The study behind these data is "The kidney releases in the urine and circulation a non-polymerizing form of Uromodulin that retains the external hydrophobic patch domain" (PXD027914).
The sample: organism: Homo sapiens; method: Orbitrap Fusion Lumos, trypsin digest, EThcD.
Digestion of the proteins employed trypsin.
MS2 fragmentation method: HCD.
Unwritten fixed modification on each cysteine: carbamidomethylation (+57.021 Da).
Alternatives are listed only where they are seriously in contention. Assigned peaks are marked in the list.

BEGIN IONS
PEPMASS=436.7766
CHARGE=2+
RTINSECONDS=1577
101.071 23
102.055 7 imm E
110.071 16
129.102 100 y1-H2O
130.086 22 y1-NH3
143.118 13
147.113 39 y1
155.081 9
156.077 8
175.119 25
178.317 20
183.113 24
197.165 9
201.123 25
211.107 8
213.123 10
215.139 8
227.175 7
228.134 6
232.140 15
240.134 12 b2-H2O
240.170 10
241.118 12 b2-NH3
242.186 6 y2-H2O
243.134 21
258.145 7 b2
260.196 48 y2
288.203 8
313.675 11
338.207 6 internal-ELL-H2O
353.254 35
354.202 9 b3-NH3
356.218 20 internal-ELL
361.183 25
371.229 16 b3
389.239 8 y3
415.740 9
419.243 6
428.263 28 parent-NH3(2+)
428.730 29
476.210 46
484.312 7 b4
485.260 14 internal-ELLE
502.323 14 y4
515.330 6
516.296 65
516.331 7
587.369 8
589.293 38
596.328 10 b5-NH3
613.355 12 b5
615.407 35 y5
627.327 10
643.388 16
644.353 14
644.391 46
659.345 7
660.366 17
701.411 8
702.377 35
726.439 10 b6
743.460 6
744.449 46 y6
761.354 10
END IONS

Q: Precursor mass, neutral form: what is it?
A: 871.539 Da; that is (m/z − 1.00728) times 2.

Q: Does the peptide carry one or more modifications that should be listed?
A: No, none to report.

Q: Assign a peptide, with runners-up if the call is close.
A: {"KELLELK": 0.95}

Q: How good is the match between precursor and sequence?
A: Referenced to the computed m/z of 436.7762, the error is +0.9 ppm.

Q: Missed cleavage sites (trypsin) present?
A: 1 found, after K1.